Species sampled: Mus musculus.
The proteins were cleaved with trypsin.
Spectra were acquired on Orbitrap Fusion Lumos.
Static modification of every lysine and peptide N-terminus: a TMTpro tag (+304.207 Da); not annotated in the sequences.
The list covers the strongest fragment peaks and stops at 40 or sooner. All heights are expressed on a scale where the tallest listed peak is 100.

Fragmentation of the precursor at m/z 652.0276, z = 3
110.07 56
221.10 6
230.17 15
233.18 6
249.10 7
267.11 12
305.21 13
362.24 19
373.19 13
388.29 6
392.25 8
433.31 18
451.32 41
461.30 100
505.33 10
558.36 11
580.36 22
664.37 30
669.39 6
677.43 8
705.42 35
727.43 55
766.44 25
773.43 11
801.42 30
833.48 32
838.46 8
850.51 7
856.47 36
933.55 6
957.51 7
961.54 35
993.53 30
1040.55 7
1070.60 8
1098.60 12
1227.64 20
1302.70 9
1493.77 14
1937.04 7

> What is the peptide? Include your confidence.
GVPFQQHEFEK
Match confidence: 99%
Next best: none

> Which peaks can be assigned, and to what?
110.07 Imm-H
249.10 int HE-H2O
267.11 int HE
305.21 whole tag
362.24 b1
373.19 int PFQ
433.31 a2
451.32 y1
461.30 b2
558.36 b3
580.36 y2
677.43 a4
705.42 b4
727.43 y3
833.48 b5
838.46 y4-H2O
856.47 y4
933.55 a6
961.54 b6
993.53 y5
1070.60 a7
1098.60 b7
1227.64 b8
1493.77 y9

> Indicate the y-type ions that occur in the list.
y1, y2, y3, y4, y5 and y9.